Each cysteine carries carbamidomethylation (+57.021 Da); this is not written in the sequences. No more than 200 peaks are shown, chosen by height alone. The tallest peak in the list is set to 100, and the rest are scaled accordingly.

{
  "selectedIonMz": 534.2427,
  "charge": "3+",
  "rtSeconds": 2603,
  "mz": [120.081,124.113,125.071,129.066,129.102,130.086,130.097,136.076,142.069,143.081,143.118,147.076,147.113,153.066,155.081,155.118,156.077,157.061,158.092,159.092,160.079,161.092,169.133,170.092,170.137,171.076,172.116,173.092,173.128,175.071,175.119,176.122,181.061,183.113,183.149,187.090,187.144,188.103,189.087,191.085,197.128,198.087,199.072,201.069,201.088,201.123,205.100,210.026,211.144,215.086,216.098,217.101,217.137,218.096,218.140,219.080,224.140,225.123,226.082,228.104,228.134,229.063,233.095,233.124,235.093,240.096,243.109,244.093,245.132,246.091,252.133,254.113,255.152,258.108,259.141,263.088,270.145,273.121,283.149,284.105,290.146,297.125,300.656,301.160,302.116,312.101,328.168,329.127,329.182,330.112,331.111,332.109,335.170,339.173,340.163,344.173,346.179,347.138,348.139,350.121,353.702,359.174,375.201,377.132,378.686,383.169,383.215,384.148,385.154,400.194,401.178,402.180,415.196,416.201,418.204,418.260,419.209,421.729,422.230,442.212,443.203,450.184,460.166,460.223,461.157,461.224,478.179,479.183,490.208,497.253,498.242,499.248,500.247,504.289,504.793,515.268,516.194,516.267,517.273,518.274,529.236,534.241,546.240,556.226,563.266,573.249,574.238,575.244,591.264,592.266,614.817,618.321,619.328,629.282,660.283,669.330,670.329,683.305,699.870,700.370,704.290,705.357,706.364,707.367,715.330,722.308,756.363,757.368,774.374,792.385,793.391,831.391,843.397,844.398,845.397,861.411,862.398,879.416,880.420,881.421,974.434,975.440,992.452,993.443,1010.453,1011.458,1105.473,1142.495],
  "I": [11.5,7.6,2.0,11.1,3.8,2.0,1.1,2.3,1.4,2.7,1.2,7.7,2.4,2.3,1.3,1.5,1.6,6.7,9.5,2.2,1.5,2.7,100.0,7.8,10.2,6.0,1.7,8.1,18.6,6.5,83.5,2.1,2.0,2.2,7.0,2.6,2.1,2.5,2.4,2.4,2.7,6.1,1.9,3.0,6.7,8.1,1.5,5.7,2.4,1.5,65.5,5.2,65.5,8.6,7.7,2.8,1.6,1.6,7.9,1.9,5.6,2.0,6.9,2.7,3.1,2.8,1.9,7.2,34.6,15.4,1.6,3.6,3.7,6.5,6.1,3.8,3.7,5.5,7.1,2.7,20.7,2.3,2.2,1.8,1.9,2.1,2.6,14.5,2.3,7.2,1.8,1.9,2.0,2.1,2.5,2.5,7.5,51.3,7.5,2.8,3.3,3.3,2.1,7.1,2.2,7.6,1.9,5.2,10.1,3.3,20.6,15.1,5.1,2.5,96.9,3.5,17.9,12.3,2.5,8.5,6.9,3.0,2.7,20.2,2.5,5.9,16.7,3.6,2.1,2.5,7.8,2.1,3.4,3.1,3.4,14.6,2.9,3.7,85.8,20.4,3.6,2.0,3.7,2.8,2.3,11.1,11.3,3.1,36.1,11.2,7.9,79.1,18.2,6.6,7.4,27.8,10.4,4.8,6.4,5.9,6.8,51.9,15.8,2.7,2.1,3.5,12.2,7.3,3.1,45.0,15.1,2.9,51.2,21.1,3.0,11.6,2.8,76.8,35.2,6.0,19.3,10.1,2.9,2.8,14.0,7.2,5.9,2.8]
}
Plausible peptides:
1. LMTNMMSSSTVQDR [0.99]
Modified residues: none
Molecular formula: C62H109N19O24S3
Explained intensity: 67%
Protein: L-gulono-1,4-lactone dehydrogenase (Rv1771, P9WIT3)
Residues: 270-283
Measured neutral mass: 1599.706 Da
Labelled peaks: y3 at 418.204, y4 at 517.273, y1 at 175.119, y5 at 618.321, y8 at 879.416, internal TN at 216.098, a2 at 217.137, y6 at 705.357, internal MTN at 347.138, y7 at 792.385, b5 at 591.264, y8 isotope at 880.420, b2 at 245.132, y2 at 290.146, y3-NH3 at 401.178, y4 isotope at 518.274, b4 at 460.223, internal TV-CO at 173.128, y5 isotope at 619.328, y3 isotope at 419.209, internal MTNM at 478.179, y6 isotope at 706.364, internal NM at 246.091, y7 isotope at 793.391, internal MTN-H2O at 329.127, y9 at 1010.453, y8-H2O at 861.411, b5-NH3 at 574.238, b5 isotope at 592.266, b5-H2O at 573.249, y1-NH3 at 158.092, internal NM-CO at 218.096, b4-H2O at 442.212, internal TV at 201.123, a2 isotope at 218.140, internal SS-CO at 147.076, internal MTN isotope at 348.139, b3 at 346.179, internal QD at 244.093, y9 isotope at 1011.458, internal NMM at 377.132, internal MT at 233.095, b6-H2O at 704.290, internal SS-H2O at 157.061, internal SS at 175.071, internal TN-H2O at 198.087, y4++ at 259.141, y8 2nd isotope at 881.421, internal ST-H2O at 171.076, b4 isotope at 461.224, internal VQ at 228.134, y2-NH3 at 273.121, internal TN isotope at 217.101, internal MM at 263.088, internal MTNM isotope at 479.183, b6 at 722.308, y4-NH3 at 500.247, y3-H2O at 400.194, y7-H2O at 774.374, b5-NH3 isotope at 575.244, internal MM-CO at 235.093, internal MS-H2O at 201.069, y9-H2O at 992.452, internal MMS at 350.121, internal MS at 219.080, y8-NH3 at 862.398, y9-H2O isotope at 993.443, y6 2nd isotope at 707.367, internal ST-CO at 161.092, b3-H2O at 328.168, y6-H2O++ at 344.173, internal TN-CO at 188.103, internal ST at 189.087, internal MS-CO at 191.085, a5 at 563.266, internal TVQ at 329.182, y5-H2O++ at 300.656, internal TV-H2O at 183.113, y1 isotope at 176.122, parent+++ at 534.241, internal MMS-H2O at 332.109, y5-H2O++ isotope at 301.160, internal MT-H2O at 215.086, internal MT-CO at 205.100

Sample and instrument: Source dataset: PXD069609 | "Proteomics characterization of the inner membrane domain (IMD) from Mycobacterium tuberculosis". The specimen is from Mycobacterium tuberculosis TBR27. Experimental condition: material: inner membrane domain fraction; medium: Middlebrook 7H9 with OADC. The peptides result from digestion with trypsin. Instrument: Q Exactive.